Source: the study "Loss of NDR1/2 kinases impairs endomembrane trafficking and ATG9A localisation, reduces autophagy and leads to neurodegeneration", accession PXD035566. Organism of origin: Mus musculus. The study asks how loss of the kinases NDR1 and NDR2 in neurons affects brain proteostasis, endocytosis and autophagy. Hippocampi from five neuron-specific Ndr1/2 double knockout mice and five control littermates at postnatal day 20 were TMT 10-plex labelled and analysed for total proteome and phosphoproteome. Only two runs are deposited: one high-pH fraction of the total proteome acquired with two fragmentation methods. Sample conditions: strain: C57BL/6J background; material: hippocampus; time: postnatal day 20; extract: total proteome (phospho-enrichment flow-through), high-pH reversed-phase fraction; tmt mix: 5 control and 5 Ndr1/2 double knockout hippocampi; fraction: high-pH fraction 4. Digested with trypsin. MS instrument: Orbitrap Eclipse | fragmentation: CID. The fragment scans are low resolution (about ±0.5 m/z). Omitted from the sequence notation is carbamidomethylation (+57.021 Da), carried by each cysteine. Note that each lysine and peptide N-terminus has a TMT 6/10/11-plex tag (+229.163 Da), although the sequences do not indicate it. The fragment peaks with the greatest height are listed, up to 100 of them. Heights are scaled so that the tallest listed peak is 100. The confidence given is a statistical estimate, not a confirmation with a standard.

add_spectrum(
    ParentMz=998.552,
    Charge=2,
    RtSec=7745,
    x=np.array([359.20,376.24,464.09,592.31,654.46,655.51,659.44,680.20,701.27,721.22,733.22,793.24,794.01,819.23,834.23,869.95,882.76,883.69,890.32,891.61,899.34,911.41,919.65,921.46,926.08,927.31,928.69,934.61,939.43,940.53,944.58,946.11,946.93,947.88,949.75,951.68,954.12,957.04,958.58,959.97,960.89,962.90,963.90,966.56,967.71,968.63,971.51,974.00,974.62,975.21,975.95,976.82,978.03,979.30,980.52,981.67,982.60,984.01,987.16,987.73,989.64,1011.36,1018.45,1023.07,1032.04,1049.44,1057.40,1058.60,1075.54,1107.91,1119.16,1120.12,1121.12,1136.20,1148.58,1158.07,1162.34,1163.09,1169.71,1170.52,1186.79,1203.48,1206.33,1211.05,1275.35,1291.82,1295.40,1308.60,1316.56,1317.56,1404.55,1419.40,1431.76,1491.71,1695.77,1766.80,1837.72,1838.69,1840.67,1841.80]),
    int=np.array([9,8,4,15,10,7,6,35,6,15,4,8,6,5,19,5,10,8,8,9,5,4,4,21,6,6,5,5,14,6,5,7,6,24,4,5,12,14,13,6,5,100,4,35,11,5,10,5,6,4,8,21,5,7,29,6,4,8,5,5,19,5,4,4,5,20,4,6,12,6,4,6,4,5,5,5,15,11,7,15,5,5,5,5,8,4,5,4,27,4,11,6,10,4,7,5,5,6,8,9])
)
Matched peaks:
* 680.20 = b4
* 1316.56 = y9
* 921.46 = b6
* 1049.44 = b7
* 834.23 = y5
* 989.64 = precursor-H2O++
* 592.31 = y3
* 721.22 = y4
* 1162.34 = b8
* 1075.54 = y7
* 1404.55 = b10
* 1431.76 = y10
* 359.20 = y1-NH3
* 376.24 = y1
* 793.24 = b5
* 1695.77 = y12
* 1203.48 = y8
* 1491.71 = b11
* 1317.56 = y9 iso1
* 464.09 = b2
Hits: {"AYTDLQQILESEK": "very strong"}
Cleavages seen: 12 of 12 | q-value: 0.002 | Precursor neutral mass: 1995.089 Da | Cleavage: one end was not made by the enzyme | Order taken from the database: none